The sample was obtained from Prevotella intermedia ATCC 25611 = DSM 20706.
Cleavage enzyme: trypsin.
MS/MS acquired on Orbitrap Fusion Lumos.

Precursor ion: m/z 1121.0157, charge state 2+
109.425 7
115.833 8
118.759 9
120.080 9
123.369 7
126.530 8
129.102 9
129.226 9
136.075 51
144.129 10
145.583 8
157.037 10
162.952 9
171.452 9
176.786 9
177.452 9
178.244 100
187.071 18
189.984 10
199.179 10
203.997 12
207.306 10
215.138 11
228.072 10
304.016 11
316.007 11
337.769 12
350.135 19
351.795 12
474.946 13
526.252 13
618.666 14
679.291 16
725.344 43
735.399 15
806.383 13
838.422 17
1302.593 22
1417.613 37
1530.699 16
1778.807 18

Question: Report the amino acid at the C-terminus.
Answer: Lysine [K].

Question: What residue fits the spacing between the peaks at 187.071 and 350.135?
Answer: The residue mass of tyrosine (Y) is 163.063, which matches the gap of 163.064.

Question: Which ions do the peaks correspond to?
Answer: y4 (526.25) | y6 (725.34) | y7 (838.42) | y11 (1302.59) | y12 (1417.61) | y13 (1530.70) | y15 (1778.81) | b2 (187.07) | b3 (350.14) | y1-18 (129.10) | imm(F) (120.08) | imm(Y) (136.08)

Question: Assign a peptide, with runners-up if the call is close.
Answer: GEYITFIDSDDFIAQDTYK, probability 99%

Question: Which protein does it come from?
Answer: Glycosyl transferase family 2 (CLI71_10130, A0A2A6EDP8), residues 81 to 99; it is shared, with other genes numbering 4.

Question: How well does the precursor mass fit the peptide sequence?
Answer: Calc. m/z 1121.0153, error +0.3 ppm.

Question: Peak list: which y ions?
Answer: y4, y6, y7, y11, y12, y13 and y15.

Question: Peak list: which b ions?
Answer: b2 and b3.